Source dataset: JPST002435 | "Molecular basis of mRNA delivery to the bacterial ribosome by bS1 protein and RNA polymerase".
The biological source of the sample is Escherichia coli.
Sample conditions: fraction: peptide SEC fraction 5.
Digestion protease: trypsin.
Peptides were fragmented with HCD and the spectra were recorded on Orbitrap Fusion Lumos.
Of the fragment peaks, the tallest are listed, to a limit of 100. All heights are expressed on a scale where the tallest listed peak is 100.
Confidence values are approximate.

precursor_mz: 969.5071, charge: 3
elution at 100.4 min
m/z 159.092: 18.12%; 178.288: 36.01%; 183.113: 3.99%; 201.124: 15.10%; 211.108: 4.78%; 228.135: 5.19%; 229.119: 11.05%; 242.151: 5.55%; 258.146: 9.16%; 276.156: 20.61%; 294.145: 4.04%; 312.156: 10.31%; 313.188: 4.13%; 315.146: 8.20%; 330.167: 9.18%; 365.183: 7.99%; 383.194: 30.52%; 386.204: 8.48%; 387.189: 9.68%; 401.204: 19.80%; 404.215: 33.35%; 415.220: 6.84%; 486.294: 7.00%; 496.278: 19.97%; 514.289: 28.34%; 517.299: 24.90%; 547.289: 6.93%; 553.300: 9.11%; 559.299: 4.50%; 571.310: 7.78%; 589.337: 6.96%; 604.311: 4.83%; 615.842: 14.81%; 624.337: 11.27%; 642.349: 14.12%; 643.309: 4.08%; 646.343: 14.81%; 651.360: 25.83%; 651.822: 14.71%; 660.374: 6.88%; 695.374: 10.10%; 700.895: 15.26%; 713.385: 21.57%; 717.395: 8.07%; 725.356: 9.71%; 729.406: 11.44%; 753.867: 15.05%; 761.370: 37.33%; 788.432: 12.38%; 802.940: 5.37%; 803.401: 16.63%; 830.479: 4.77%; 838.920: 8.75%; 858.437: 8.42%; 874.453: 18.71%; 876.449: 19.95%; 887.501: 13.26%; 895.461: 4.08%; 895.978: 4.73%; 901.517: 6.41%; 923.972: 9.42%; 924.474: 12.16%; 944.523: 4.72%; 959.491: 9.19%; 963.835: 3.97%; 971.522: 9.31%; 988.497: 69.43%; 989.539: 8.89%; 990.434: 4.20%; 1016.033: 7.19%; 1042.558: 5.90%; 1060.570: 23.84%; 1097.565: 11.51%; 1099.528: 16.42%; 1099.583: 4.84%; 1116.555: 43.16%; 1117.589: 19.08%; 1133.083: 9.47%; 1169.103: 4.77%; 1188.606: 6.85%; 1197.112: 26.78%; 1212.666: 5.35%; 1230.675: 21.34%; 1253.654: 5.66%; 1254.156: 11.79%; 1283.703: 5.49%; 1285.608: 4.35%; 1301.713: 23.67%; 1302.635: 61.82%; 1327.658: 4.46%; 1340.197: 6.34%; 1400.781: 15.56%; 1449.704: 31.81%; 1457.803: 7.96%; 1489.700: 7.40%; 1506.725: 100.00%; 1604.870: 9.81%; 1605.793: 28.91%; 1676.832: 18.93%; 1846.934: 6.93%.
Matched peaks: 159.092 -> imm W, 201.124 -> a2, 211.108 -> b2-H2O, 228.135 -> int. NL, 229.119 -> b2, 242.151 -> int. LQ, 258.146 -> y2-H2O, 276.156 -> y2, 312.156 -> b3-H2O, 313.188 -> int. ALGA, 315.146 -> int. WQ, 330.167 -> b3, 383.194 -> b4-H2O, 386.204 -> y3-H2O, 387.189 -> y3-NH3, 401.204 -> b4, 404.215 -> y3, 486.294 -> a5, 496.278 -> b5-H2O, 514.289 -> b5, 517.299 -> y4, 553.300 -> b6-H2O, 571.310 -> b6, 624.337 -> b7-H2O, 642.349 -> b7, 643.309 -> y10-NH3 2+, 646.343 -> y5, 651.822 -> y10 2+, 695.374 -> b8-H2O, 713.385 -> b8, 725.356 -> y11 2+, 753.867 -> y12 2+, 761.370 -> y6, 803.401 -> y13 2+, 838.920 -> y14 2+, 858.437 -> b9-H2O, 874.453 -> y7, 876.449 -> b9, 895.461 -> y15 2+, 923.972 -> y16 2+, 924.474 -> y16 2+ iso1, 959.491 -> y17 2+, 963.835 -> parent-NH3 3+, 971.522 -> b10-H2O, 988.497 -> y8, 989.539 -> b10, 1016.033 -> y18 2+, 1042.558 -> b11-H2O, 1060.570 -> b11, 1097.565 -> y19 2+, 1099.528 -> y9-NH3, 1099.583 -> b12-H2O, 1116.555 -> y9, 1117.589 -> b12, 1133.083 -> y20 2+, 1188.606 -> y22-NH3 2+, 1197.112 -> y22 2+, 1212.666 -> b13-H2O, 1230.675 -> b13, 1253.654 -> y23 2+, 1254.156 -> y23 2+ iso1, 1283.703 -> b14-H2O, 1285.608 -> y10-NH3, 1301.713 -> b14, 1302.635 -> y10, 1400.781 -> b15, 1449.704 -> y11, 1457.803 -> b16, 1489.700 -> y12-NH3, 1506.725 -> y12, 1604.870 -> b17, 1605.793 -> y13, 1676.832 -> y14, 1846.934 -> y16
Best match: EVTALGAAYLAGLAVGFWQNLDELQEK 99%
Formula: C133H204N32O41
Calculated mass: 2905.4862 Da
Intensity explained: 84%
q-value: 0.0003
Protein match: Glycerol kinase (glpK, P0A6F4)
Position in protein: 438-464
Precursor neutral mass: 2905.499 Da